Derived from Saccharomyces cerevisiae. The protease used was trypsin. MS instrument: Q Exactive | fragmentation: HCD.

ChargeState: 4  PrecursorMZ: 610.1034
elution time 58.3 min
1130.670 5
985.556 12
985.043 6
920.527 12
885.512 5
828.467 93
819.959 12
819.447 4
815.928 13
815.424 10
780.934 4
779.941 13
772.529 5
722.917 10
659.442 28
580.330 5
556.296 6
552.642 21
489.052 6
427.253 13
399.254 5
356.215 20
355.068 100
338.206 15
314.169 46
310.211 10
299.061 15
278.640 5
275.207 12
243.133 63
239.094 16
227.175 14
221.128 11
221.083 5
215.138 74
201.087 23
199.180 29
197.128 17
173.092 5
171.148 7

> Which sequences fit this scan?
ELIIEALPNGEKTEQISALLKK, 99%

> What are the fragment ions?
int EA-CO: 173.092
int LI-CO: 199.180
int EA: 201.087
a2: 215.138
int LI: 227.175
b2: 243.133
y2: 275.207
int IEA: 314.169
b3-H2O: 338.206
b3: 356.215
int IIEA: 427.253
y15+++: 552.642
b5-H2O: 580.330
y6: 659.442
y13++: 722.917
y7: 772.529
y14++: 779.941
y15-NH3++: 819.959
y15++: 828.467
y17++: 920.527
y18++: 985.043
y10: 1130.670

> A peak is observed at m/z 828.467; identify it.
m/z 828.467 is assigned as y15++, that is, the last 15 residues (PNGEKTEQISALLKK), charge 2+.